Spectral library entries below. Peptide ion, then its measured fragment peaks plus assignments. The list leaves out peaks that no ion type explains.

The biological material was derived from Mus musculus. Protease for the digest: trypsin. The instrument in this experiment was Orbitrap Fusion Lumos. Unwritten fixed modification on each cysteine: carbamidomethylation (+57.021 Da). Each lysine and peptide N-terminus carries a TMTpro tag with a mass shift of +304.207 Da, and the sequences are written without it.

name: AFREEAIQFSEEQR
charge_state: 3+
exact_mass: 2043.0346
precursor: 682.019
mz_array: [120.081,158.092,175.119,286.150,303.177,305.214,376.252,432.220,648.294,662.395,791.437,795.363,906.396,920.480,923.420,937.507,991.515,1008.543,1036.505,1107.542,1121.628,1236.586,1249.685,1365.627,2044.042]
intensity_array: [36,19,81,35,100,29,26,34,31,19,27,47,27,25,46,36,22,25,34,48,35,31,56,43,65]
ion: ["imm. F","y1-NH3","y1","y2-NH3","y2","intact tag","b1","y3","y5","b3-NH3","b4-NH3","y6","y7-NH3","b5-NH3","y7","b5","b6-NH3","b6","y8","y9","b7","y10","b8","y11","p"]
Estimated probability: 0.99